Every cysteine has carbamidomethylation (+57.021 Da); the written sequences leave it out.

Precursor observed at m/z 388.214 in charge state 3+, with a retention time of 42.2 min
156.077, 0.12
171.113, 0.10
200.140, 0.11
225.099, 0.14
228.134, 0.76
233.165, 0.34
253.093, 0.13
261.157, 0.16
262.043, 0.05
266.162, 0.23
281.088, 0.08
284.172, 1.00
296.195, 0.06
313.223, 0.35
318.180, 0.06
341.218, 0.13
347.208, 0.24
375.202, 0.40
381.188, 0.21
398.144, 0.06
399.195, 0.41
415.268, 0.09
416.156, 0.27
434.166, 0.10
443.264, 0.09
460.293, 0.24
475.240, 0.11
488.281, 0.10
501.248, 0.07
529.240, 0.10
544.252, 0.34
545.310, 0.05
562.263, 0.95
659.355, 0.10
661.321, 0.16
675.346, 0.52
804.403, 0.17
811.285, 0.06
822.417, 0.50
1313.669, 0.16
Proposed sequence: IGGLFIYN[Deamidated]HK
Reliability: very strong, 99%
Alternative assignments: n/a
Modified residues: deamidation on N8
Chemical formula: C56H83N13O14
Matched intensity: 72%
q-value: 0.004
Measured neutral mass: 1161.620 Da
Residues whose order the peaks leave open: I1-G2, H9-K10
Labelled peaks: 171.113 b2, 200.140 a3, 225.099 internal-N[Deamidated]H-CO, 228.134 b3, 253.093 internal-N[Deamidated]H, 266.162 y2-H2O, 284.172 y2, 313.223 a4, 318.180 internal-GLF, 341.218 b4, 375.202 internal-GGLF, 381.188 y3-H2O, 399.195 y3, 416.156 internal-YN[Deamidated]H, 529.240 internal-IYN[Deamidated]H, 544.252 y4-H2O, 562.263 y4, 675.346 y5, 822.417 y6

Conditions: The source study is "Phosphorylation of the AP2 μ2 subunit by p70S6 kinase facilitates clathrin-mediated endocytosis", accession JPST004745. Source organism: Rattus rattus. Protein cleavage by trypsin. Data were collected on LTQ Orbitrap Elite.